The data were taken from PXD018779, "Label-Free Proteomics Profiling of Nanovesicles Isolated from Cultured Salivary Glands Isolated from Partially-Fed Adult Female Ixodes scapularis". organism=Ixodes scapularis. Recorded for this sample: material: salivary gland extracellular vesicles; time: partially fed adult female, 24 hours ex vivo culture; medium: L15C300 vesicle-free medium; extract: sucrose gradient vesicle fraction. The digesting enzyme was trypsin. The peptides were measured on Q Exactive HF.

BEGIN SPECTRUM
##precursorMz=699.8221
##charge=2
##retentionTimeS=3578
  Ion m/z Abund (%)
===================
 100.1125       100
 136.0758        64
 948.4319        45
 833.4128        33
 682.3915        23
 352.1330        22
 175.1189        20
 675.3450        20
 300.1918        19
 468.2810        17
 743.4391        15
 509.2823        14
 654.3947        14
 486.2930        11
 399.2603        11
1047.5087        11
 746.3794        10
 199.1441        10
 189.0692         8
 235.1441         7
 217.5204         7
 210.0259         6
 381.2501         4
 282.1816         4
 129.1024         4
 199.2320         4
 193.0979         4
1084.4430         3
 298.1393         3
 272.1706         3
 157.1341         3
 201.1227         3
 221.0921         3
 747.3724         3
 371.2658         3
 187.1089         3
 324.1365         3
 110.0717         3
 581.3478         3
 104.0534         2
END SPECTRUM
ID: MGYVDSAGTNIDR, probability 99%
Modified residues: none | Elemental formula: C57H91N17O22S | Error: +3.7 ppm | Bond coverage: 7 of 12 | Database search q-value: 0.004 | Stretches of unproven order: M1-G2, G8-D12
Annotation: 104.05 -> Imm-M, 136.08 -> Imm-Y, 175.12 -> y1, 189.07 -> b2, 193.10 -> GY-28 internal, 221.09 -> GY internal, 324.14 -> a3, 352.13 -> b3, 675.35 -> y6, 746.38 -> y7, 833.41 -> y8, 948.43 -> y9, 1047.51 -> y10